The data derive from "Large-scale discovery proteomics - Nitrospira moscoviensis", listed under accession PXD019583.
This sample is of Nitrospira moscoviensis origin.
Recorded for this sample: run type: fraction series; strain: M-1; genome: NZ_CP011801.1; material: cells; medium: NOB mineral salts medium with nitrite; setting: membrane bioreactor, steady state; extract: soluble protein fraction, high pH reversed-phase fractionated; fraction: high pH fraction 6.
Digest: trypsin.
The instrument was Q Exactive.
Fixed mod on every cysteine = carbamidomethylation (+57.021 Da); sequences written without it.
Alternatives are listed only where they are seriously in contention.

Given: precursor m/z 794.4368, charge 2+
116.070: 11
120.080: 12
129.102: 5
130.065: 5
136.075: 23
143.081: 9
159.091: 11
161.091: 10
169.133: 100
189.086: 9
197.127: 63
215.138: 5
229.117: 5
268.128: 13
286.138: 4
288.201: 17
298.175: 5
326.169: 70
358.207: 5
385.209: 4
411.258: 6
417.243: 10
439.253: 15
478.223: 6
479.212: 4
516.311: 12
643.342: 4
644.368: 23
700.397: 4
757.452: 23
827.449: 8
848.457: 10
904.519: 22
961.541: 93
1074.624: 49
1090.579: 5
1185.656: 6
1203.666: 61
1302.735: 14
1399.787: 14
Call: STPVELGFLQVERI (confident, 99%)
Mods: none
Calculated monoisotopic mass: 1586.8668 Da
Share of listed intensity explained: 86%
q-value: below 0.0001
Annotation: 120.080 (immonium F), 161.091 (a2), 169.133 (internal PV-CO), 189.086 (b2), 197.127 (internal PV), 229.117 (internal VE), 268.128 (b3-H2O), 286.138 (b3), 288.201 (y2), 298.175 (internal TPV), 326.169 (internal PVE), 385.209 (b4), 417.243 (y3), 439.253 (internal PVEL), 516.311 (y4), 643.342 (internal PVELGF), 644.368 (y5), 700.397 (y12²⁺), 757.452 (y6), 904.519 (y7), 961.541 (y8), 1074.624 (y9), 1185.656 (y10-H2O), 1203.666 (y10), 1302.735 (y11), 1399.787 (y12)